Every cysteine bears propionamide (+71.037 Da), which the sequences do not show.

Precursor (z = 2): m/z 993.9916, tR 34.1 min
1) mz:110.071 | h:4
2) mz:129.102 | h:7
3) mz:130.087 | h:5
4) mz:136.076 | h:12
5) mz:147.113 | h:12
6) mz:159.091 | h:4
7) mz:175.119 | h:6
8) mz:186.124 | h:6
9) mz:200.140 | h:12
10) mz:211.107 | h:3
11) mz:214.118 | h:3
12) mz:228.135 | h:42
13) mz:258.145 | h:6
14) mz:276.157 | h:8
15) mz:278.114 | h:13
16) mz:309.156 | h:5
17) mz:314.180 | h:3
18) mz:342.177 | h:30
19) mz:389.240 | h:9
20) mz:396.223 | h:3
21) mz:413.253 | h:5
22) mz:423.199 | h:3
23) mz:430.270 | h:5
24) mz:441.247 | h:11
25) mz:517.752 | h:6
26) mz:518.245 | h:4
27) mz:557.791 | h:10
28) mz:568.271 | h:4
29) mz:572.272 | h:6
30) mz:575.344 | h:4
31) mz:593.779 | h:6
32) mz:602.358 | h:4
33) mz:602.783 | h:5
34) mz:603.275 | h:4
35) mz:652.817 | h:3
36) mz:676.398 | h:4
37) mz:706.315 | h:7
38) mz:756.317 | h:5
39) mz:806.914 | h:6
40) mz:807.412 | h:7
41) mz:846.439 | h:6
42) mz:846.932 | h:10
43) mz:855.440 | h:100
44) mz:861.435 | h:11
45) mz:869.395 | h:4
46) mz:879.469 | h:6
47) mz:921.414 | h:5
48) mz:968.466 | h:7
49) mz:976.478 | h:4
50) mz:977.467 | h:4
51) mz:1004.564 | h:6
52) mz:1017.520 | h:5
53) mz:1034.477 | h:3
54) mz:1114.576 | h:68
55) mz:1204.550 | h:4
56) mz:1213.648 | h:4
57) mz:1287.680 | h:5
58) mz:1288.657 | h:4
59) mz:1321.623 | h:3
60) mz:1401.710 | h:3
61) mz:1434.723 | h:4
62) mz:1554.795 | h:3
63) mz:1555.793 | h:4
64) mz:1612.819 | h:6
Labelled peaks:
ion	m/z
y1-H2O	129.10
y1-NH3	130.09
immonium Y	136.08
y1	147.11
y2-H2O	258.15
y2	276.16
b2	278.11
int NPP	309.16
y3	389.24
int NPPN	423.20
y5	575.34
y16++	806.91
y16++ isotope	807.41
y17-H2O++	846.44
y17-NH3++	846.93
y17++	855.44
y9	1004.56
y12	1287.68
y16	1612.82
Putative peptide: YNPPNGGPADTNLTSVIEK (prob. 99%)
PTMs: none; Chemical formula: C86H135N23O31; Theoretical neutral mass: 1985.9694 Da; Mass error: -0.4 ppm; Explained intensity: 40%; Cleavages seen: 8 of 18; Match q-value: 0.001; Measured neutral mass: 1985.969 Da

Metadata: Enzymatic digestion was performed using trypsin. Measurements were performed with Q Exactive as the instrument.